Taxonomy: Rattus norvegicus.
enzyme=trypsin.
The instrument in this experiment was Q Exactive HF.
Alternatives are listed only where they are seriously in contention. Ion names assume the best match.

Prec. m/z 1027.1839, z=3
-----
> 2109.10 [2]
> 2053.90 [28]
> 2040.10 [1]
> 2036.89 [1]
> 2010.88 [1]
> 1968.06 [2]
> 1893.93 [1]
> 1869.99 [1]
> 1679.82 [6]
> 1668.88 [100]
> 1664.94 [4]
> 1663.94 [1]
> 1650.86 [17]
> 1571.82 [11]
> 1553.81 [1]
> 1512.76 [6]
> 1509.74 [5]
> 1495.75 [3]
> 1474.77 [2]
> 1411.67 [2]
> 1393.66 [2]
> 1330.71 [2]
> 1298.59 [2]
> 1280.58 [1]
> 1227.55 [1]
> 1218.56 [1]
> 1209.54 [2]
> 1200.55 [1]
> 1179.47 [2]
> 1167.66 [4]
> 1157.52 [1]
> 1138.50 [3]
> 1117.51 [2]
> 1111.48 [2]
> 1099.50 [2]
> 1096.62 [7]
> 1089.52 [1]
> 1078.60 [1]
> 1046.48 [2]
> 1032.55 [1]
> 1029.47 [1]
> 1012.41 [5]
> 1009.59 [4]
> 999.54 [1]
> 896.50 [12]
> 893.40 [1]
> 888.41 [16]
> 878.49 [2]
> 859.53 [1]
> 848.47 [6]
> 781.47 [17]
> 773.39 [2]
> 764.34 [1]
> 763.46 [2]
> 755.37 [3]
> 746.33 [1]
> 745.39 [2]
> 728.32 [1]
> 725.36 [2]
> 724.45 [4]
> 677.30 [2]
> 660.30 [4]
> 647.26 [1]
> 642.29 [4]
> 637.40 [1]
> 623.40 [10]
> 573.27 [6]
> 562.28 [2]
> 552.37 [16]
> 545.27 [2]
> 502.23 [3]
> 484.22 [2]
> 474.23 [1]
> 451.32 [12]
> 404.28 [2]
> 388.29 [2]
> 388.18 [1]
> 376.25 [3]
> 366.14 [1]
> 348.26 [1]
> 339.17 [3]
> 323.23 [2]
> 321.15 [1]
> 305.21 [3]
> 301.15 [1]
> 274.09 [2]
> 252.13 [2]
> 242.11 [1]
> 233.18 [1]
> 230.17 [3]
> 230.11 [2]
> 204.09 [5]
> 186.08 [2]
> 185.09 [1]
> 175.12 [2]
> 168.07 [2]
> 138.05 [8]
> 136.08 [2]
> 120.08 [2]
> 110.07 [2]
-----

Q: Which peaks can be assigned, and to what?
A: {"y_1 +K[TMTpro]": 451.32, "y_2 +T": 552.37, "y_3 +A": 623.40, "y_4 +T": 724.45, "y_5 +G": 781.47, "y_6 +D": 896.50, "y_7 +L": 1009.59, "y_8 +S": 1096.62, "y_9 +A": 1167.66, "y_10 +Y": 1330.71, "y_12 +GS": 1474.77, "y_13 +P": 1571.82, "y_14 +P": 1668.88, "b_9": 764.34, "b_14": 1227.55, "b_15 +A": 1298.59, "b_16 +L": 1411.67, "y_5-H2O": 763.46, "y_6-H2O": 878.49, "y_8-H2O": 1078.60, "y_13-H2O": 1553.81, "y_14-H2O": 1650.86, "y_19-H2O 2+": 1032.55, "b_9-H2O": 746.33, "b_10-H2O": 893.40, "b_13-H2O": 1138.50, "b_14-H2O": 1209.54, "b_15-H2O": 1280.58, "b_16-H2O": 1393.66, "SAA internal": 230.11, "PGS internal": 242.11, "PPG internal": 252.13, "SAAA internal": 301.15, "PPGS internal": 339.17, "PPGSY internal": 502.23, "PPGSYA internal": 573.27, "immonium F": 120.08, "immonium Y": 136.08, "intact tag": 305.21}

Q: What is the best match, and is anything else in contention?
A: VSSSSGSTAFSSAAALPPGSYASLDGTATK[TMTpro]
Estimated confidence: firm
Other possibilities: n/a

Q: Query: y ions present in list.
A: y1, y2, y3, y4, y5, y6, y7, y8, y9, y10, y12, y13 and y14.

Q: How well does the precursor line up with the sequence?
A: The error is -0.6 ppm, given a calculated m/z of 1027.1845.